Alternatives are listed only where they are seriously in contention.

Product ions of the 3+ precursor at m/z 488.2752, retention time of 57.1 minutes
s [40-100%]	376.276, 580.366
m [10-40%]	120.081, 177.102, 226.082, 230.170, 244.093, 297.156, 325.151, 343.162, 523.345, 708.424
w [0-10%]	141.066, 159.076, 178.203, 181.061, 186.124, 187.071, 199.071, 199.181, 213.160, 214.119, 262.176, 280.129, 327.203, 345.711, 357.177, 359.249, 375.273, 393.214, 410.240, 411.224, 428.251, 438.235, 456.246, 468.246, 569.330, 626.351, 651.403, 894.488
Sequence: ENVLIGEGAGFK(+229.16)
Confidence: 0.99
Runners-up: none
Elemental formula: C63[13C]4H108N15[15N]O20
Monoisotopic mass: 1461.8030 Da
Precursor error: +0.5 ppm
Share of listed intensity explained: 87%
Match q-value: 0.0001
Taxon: Mus musculus
Order not fixed by the main ion series: E1-N2
Fragment ions: {"y1 +K(+229.16)": 376.28, "y2 +F": 523.35, "y2²⁺": 262.18, "y3 +G": 580.37, "y4 +A": 651.40, "y5 +G": 708.42, "y7 +GE": 894.49, "b2 +EN": 244.09, "b3 +V": 343.16, "b4 +L": 456.25, "b5 +I": 569.33, "b6 +G": 626.35, "y1-NH3": 359.25, "b2-H2O": 226.08, "b3-H2O": 325.15, "b4-H2O": 438.24, "a4": 428.25, "int. GE-CO": 159.08, "int. NV-CO": 186.12, "int. GE": 187.07, "int. VL": 213.16, "int. NV": 214.12, "int. NVL": 327.20, "int. IGEG": 357.18, "imm F": 120.08, "intact tag": 230.17}

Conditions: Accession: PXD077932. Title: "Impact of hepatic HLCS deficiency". Source species: Mus musculus. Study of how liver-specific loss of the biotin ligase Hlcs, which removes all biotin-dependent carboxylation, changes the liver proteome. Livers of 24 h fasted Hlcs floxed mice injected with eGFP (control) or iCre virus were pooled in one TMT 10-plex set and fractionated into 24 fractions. Digestion protease: trypsin. The mass spectrometer used was Orbitrap Fusion Lumos, with HCD as the fragmentation method.